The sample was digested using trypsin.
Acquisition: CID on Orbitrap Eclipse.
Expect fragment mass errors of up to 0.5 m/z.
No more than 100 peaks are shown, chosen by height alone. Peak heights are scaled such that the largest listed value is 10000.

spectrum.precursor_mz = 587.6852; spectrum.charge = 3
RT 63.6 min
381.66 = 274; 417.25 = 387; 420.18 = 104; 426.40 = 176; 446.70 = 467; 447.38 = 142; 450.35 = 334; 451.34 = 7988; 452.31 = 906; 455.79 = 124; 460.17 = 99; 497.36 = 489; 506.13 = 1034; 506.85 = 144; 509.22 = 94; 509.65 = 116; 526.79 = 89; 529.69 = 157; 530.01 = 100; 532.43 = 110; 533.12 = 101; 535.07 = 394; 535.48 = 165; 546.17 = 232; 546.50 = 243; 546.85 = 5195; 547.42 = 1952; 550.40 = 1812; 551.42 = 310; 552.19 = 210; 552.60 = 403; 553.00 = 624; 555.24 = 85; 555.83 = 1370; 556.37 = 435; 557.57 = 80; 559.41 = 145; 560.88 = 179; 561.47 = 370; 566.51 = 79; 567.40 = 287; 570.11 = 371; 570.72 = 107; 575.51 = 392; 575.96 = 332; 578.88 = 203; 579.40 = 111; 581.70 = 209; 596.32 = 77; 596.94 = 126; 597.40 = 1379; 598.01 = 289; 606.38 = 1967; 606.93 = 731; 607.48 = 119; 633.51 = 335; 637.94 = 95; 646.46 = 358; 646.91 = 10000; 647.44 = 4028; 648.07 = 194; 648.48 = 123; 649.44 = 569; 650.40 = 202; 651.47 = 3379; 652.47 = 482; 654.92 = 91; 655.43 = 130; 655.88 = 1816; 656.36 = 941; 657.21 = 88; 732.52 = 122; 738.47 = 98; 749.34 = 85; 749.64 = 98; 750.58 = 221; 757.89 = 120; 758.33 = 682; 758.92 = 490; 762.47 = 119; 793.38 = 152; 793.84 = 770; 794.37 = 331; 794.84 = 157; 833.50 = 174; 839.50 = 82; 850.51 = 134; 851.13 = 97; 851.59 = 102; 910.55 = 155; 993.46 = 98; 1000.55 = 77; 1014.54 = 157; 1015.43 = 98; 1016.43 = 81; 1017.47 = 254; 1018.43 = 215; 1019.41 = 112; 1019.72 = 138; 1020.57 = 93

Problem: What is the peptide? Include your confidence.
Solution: [+304.2071]-NGVYTATVTVK[+304.2071]
Reliability: very high

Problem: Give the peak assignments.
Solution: y1 = 451.34, y2 = 550.40, y3 = 651.47, y4 = 750.58, b3 = 575.51, b7^2 = 506.13, b8^2 = 555.83, b9^2 = 606.38, b10^2 = 655.88, y3-H2O = 633.51, b8-H2O^2 = 546.85, b9-H2O^2 = 597.40, b10-H2O^2 = 646.91, a3 = 547.42, y1 13C = 452.31, y2 13C = 551.42, y3 13C = 652.47

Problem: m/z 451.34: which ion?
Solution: m/z 451.34 corresponds to y1, i.e. the last residue (K), charge 1+.

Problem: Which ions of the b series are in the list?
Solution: b3, b7, b8, b9 and b10.

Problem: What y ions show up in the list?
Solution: y1, y2, y3 and y4.

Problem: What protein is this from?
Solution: Cytochrome (KY5_6931, A0A291QJP6), residues 556 to 566.